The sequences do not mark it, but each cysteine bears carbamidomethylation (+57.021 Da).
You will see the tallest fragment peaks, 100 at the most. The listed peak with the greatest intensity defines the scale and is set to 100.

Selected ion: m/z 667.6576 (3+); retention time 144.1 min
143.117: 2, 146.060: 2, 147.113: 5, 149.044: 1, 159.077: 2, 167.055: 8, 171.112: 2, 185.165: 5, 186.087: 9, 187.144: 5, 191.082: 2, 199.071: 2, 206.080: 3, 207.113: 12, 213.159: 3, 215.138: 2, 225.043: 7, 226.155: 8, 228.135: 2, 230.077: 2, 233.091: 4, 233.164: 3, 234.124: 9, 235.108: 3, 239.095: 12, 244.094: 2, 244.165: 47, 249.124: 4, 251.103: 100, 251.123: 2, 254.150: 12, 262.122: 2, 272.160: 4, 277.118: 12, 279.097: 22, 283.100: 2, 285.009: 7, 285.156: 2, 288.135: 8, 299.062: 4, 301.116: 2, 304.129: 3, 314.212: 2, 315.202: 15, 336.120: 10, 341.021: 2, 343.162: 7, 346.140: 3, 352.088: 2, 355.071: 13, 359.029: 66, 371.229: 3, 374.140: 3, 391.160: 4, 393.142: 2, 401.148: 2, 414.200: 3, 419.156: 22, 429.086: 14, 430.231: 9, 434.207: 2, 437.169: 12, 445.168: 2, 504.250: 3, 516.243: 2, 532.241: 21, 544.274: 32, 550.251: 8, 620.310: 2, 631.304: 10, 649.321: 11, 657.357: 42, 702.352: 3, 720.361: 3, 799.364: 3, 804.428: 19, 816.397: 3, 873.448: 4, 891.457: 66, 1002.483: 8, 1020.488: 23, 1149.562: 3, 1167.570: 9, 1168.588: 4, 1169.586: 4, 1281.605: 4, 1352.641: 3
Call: DYGTIVANFESFINDAPK (99%)
Elemental formula: C91H133N21O30
Error: -0.9 ppm
Explained intensity: 74%
Protein match: Tetratricopeptide repeat-like domain-containing protein (B9G79_08960, A0A1Z3N895)
Organism: Bdellovibrio bacteriovorus
Neutral mass: 1999.951 Da
Identified fragments: a2 251.103; y8 891.457; y2 244.165; y6 657.357; y5 544.274; y9 1020.488; b2 279.097; b4-H2O 419.156; b5-H2O 532.241; y7 804.428; y3 315.202; int. SF-CO 207.113; int. GTI-H2O 254.150; int. FE 277.118; b4 437.169; b6 649.321; b3 336.120; b6-H2O 631.304; int. AN 186.087; y4 430.231; y10 1167.570; b5 550.251; y2-H2O 226.155; y9-H2O 1002.483; int. IND 343.162; y1 147.113; int. TI-CO 187.144; int. IV-CO 185.165; int. NFE 391.160; int. FE-CO 249.124; y11 1281.605; int. GTI 272.160; y8-H2O 873.448; int. SF 235.108; b7 720.361; b7-H2O 702.352; int. INDA 414.200; y12 1352.641; b8-H2O 816.397; int. IV 213.159; int. GTIV 371.229; y10-H2O 1149.562; int. TI 215.138; int. GT 159.077; int. ND 230.077; int. VAN 285.156; int. NDA 301.116; int. IN 228.135; int. VA 171.112; int. VA-CO 143.117

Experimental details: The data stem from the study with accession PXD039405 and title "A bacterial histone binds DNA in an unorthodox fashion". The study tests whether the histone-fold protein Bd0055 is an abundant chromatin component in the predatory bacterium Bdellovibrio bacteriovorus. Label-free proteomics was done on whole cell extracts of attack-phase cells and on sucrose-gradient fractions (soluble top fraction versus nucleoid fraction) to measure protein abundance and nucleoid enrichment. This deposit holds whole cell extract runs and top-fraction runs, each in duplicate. Conditions of this sample: organism: Bdellovibrio bacteriovorus; material: cells; extract: whole cell extract; method: Q Exactive, HCD, 120 min gradient. The protease used was trypsin. Fragmentation method: HCD.